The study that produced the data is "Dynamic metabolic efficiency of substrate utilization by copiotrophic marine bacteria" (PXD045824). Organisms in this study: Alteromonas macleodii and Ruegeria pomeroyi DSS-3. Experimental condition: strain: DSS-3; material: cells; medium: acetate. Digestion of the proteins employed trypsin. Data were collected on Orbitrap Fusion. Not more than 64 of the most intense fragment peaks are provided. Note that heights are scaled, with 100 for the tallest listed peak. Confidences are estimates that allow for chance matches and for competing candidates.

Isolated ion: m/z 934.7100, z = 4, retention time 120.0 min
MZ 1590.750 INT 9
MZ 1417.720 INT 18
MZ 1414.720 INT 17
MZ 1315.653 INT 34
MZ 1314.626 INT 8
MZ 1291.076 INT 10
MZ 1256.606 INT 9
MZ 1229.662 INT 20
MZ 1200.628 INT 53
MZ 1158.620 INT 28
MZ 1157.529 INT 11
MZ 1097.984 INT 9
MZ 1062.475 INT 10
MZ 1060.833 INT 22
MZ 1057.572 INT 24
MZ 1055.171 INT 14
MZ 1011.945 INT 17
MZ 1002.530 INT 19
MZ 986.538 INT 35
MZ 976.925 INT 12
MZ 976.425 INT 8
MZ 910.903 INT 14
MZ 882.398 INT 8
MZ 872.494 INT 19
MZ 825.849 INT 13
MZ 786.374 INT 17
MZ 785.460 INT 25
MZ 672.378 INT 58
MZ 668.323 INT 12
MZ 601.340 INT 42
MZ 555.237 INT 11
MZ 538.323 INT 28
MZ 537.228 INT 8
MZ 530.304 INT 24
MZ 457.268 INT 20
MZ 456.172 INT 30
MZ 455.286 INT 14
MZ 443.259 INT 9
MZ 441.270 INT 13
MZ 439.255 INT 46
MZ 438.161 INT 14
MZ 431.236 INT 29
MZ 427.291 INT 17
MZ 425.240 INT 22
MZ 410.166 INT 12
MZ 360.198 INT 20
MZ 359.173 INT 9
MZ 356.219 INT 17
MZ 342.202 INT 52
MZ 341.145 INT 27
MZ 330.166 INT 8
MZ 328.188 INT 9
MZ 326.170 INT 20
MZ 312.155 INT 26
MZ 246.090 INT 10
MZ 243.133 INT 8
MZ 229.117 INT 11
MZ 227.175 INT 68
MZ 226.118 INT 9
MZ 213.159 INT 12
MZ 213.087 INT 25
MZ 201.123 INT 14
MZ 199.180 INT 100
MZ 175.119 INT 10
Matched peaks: {"y1 +R": 175.119, "y4 +GGA": 360.198, "y5 +A": 431.236, "y6 +V": 530.304, "y7 +A": 601.340, "y8 +A": 672.378, "y9 +L": 785.460, "y10 +S": 872.494, "y11 +N": 986.538, "y12 +A": 1057.572, "y13 +T": 1158.620, "y14 +A": 1229.662, "y16 +GM": 1417.720, "y32^2": 1590.750, "y32^3": 1060.833, "b2 +LI": 227.175, "b3 +E": 356.219, "b4 +T": 457.268, "b4-18": 439.255, "b5-18": 538.323, "a2": 199.180, "TV internal": 201.123, "VI internal": 213.159, "PGA internal": 226.118, "DL internal": 229.117, "IE internal": 243.133, "ETV-18 internal": 312.155, "DVI internal": 328.188, "ETV internal": 330.166, "PGAD internal": 341.145, "PGADD internal": 456.172, "PGADDV internal": 555.237}
Ranked matches:
* LIETVPGADDVIFATHC(+57.02)HNDLGMATANSLAAVAGGAR, probability 0.90
Modifications: carbamidomethylation on C17; Elemental formula: C159H255N47O53S2; From protein: 2-isopropylmalate synthase (leuA, Q5LWC0); Observed mass: 3734.811 Da; Order not shown by the fragments: P6-L21, G22-M23, G34-A36
Probable co-eluting peptide: LLDIVDPTPQTVDALMK [z=2] - b3 342.202, b4 455.286, y9 1002.530, y11 1200.628, y12 1315.653, y13 1414.720